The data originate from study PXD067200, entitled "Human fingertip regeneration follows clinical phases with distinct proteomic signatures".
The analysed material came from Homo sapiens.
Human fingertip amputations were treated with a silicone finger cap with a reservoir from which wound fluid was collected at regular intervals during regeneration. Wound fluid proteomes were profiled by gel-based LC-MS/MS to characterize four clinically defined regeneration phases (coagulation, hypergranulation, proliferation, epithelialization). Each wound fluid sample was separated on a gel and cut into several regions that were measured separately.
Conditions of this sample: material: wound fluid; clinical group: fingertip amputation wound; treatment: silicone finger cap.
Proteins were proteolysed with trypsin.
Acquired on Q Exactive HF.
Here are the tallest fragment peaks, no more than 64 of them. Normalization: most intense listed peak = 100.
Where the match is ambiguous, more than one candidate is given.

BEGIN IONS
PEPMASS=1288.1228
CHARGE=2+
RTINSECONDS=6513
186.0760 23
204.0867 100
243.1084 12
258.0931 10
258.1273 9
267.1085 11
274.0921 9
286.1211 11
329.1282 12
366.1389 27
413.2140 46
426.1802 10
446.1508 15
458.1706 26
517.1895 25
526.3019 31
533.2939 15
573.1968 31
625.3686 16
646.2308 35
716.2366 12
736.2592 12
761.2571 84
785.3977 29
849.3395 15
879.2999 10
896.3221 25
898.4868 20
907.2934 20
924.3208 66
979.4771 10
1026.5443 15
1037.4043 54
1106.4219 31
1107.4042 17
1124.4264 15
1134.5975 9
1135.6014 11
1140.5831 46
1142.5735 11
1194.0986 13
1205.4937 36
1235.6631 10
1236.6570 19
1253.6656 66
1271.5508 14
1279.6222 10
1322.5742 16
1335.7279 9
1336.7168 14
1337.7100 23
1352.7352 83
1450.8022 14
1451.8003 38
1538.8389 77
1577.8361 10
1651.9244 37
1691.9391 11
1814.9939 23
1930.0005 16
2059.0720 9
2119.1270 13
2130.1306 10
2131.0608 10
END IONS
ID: [+57.0215]-MPC[+57.0215]AEDYLSVVLNQLC[+57.0215]VLHEK
Conf.: low
Runners-up: M[+57.0215]PC[+57.0215]AEDYLSVVLNQLC[+57.0215]VLHEK, very low
Source protein: Albumin (ALB, P02768)
Location: 470-490
Neutral mass: 2574.231 Da
Labelled peaks for the leading candidate: 243.1084 (internal NQ), 258.0931 (internal PC[+57.0215]), 258.1273 (a2), 267.1085 (internal HE), 286.1211 (b2), 329.1282 (internal PC[+57.0215]A), 413.2140 (y3), 446.1508 (b3), 458.1706 (internal PC[+57.0215]AE), 517.1895 (b4), 526.3019 (y4), 573.1968 (internal PC[+57.0215]AED), 625.3686 (y5), 646.2308 (b5), 736.2592 (internal PC[+57.0215]AEDY), 761.2571 (b6), 785.3977 (y6), 896.3221 (a7), 898.4868 (y7), 924.3208 (b7), 1026.5443 (y8), 1037.4043 (b8), 1106.4219 (b9-H2O), 1124.4264 (b9), 1140.5831 (y9), 1194.0986 (y20²⁺), 1205.4937 (b10-H2O), 1235.6631 (y10-H2O), 1236.6570 (y10-NH3), 1253.6656 (y10), 1279.6222 (precursor-NH3²⁺), 1322.5742 (b11), 1335.7279 (y11-NH3), 1352.7352 (y11), 1451.8003 (y12), 1538.8389 (y13), 1651.9244 (y14), 1814.9939 (y15), 1930.0005 (y16), 2059.0720 (y17)